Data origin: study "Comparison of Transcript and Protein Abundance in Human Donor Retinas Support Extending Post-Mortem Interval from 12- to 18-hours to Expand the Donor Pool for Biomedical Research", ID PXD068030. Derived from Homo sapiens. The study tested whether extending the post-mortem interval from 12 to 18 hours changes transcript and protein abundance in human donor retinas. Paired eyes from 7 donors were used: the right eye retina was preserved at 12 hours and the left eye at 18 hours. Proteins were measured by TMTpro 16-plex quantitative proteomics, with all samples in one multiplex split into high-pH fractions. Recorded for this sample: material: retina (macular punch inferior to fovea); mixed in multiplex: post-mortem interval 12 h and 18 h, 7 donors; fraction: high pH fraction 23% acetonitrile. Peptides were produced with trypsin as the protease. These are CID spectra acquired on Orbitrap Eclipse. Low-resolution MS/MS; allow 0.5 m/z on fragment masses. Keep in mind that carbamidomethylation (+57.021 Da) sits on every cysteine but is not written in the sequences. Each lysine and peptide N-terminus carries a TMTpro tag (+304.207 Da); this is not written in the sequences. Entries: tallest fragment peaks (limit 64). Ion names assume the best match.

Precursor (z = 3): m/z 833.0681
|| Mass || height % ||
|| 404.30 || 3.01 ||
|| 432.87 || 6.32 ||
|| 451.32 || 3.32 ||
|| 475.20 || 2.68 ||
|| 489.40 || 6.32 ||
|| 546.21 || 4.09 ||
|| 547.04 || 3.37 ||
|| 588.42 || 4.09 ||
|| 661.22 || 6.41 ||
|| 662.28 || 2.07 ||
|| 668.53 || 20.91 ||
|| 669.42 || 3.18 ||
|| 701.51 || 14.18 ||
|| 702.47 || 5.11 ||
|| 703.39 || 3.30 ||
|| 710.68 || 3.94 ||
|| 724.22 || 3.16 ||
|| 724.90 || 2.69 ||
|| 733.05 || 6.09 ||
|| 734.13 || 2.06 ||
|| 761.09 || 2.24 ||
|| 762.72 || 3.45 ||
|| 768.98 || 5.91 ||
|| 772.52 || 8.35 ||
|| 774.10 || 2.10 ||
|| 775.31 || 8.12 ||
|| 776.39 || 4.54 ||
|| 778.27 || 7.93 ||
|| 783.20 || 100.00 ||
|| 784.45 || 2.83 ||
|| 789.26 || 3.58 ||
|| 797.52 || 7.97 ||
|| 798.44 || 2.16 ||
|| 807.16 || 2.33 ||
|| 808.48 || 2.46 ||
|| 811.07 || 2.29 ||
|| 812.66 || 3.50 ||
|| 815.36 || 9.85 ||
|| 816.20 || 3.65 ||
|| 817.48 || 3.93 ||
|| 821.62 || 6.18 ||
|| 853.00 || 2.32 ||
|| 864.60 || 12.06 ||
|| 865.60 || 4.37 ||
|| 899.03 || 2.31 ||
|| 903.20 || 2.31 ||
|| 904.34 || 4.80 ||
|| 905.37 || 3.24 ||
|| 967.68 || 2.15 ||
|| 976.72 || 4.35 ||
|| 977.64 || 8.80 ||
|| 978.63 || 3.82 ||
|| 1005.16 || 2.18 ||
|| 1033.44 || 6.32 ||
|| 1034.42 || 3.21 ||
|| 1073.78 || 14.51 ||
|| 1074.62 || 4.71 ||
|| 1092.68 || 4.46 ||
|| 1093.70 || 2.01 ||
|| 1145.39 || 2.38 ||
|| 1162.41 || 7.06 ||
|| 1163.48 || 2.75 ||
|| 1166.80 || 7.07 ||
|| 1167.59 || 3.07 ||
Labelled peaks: 404.30 b1, 546.21 y4, 588.42 b3, 661.22 y5, 662.28 y5+i, 668.53 b9(2+), 701.51 b4, 702.47 b4+i, 775.31 y6, 776.39 y6+i, 817.48 y13(2+), 864.60 b5, 865.60 b5+i, 904.34 y7, 905.37 y7+i, 977.64 b6, 978.63 b6+i, 1033.44 y8, 1034.42 y8+i, 1073.78 b16(2+), 1092.68 b7, 1093.70 b7+i, 1162.41 y9, 1163.48 y9+i
Peptide: VALLYLDNEEEENDGHWF, probability 99%
PTMs: only the fixed ones | Monoisotopic mass: 2496.1770 Da | Explained intensity: 38% | Bonds covered: 13 of 17 | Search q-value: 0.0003 | Source protein: Synemin (SYNM, O15061) | Position in protein: 1548-1565 | Precursor neutral mass: 2496.182 Da